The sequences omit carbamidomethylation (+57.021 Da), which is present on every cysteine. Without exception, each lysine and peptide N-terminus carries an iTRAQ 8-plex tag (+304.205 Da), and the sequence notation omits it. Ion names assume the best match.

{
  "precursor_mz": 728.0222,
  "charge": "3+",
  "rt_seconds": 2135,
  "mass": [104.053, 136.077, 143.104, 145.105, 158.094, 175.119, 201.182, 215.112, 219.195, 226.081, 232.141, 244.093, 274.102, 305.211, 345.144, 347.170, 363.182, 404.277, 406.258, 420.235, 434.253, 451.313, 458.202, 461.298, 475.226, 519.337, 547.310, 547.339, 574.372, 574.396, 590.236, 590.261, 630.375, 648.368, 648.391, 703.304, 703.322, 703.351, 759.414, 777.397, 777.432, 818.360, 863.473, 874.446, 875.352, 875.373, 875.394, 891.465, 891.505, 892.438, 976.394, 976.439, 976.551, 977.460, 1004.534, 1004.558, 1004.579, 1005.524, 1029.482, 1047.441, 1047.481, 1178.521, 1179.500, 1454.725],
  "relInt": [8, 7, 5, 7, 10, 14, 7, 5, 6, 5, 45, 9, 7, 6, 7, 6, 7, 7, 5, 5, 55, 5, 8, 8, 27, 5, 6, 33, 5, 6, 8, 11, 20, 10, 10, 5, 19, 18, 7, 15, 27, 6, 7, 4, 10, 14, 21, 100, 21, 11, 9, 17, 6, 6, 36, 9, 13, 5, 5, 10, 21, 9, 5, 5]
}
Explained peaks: 891.465 b5; 434.253 b1; 232.141 y2; 547.339 b2; 475.226 y4; 777.432 b4; 1047.481 y10; 875.394 y8; 630.375 b3-H2O; 703.322 y13++; 703.351 y6; 976.439 y9; 175.119 y1; 590.261 y5; 158.094 y1-NH3; 648.391 b3; 1004.558 b6; 1178.521 y11; 244.093 int(EN); 458.202 y4-NH3; 104.053 M immonium; 274.102 int(TGD); 759.414 b4-H2O; 345.144 int(TEN); 347.170 y3; 818.360 y7; 305.211 intact tag; 519.337 a2; 215.112 y2-NH3; 406.258 a1; 874.446 b5-NH3
Likeliest peptide: EITENLMATGDLDQDGR [near certain, 99%]
Modifications: only the fixed ones
Molecular formula: C82[13C]7H148N25[15N]O35S
Precursor error: -3.6 ppm
Intensity explained: 66%
From protein: Lymphocyte cytosolic protein 1 (LCP1, A0ABI7ZKA3)
Position in protein: 176-192
Protein's organism: Felis catus
Observed mass: 2181.045 Da
Order taken from the database: none

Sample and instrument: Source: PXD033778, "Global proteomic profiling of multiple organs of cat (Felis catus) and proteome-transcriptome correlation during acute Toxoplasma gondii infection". The sample was sourced from Felis catus. Experimental condition: time: 7 days post-infection. Digested with trypsin. Instrument of acquisition: TripleTOF 5600.